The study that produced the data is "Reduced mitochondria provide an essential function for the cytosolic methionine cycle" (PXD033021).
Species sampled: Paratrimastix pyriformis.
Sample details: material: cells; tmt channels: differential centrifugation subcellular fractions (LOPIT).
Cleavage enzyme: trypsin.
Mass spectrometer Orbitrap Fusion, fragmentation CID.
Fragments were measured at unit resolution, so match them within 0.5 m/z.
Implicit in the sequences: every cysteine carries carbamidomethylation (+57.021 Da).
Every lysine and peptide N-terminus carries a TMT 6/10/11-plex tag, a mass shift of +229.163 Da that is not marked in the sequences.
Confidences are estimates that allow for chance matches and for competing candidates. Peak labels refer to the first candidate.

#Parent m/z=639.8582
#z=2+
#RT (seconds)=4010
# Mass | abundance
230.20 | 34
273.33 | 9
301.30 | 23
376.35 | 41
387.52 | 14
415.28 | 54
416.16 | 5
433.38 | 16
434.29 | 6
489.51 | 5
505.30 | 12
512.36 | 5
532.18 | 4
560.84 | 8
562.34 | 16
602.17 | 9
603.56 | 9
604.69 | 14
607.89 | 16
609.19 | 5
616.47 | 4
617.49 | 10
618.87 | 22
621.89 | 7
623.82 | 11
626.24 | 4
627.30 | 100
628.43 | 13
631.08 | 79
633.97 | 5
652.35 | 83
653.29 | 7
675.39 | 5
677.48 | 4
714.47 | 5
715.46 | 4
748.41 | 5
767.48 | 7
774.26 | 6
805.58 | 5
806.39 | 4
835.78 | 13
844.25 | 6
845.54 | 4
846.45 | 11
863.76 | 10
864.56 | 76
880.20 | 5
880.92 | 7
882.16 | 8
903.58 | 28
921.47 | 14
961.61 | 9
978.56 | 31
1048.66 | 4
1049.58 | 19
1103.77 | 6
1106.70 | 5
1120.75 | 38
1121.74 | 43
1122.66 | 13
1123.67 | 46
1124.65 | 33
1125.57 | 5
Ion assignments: 627.30 b4, 652.35 y3, 631.08 precursor-H2O^2+, 864.56 y5, 415.28 b2, 376.35 y1, 978.56 y6, 903.58 b6, 301.30 b1, 628.43 b4 isotope, 505.30 y2, 846.45 y5-H2O, 961.61 y6-NH3, 273.33 a1, 767.48 y4, 653.29 y3 isotope, 416.16 b2 isotope, 512.36 b3
Suggested sequence: ANPDFEK (near certain, 99%)
Modified residues: only the fixed ones
Precursor error: -0.2 ppm
Source protein: FACT complex subunit (PAPYR_6501, A0ABQ8UM38)
Location: 384-390
Organism: Paratrimastix pyriformis
Stretches of unproven order: none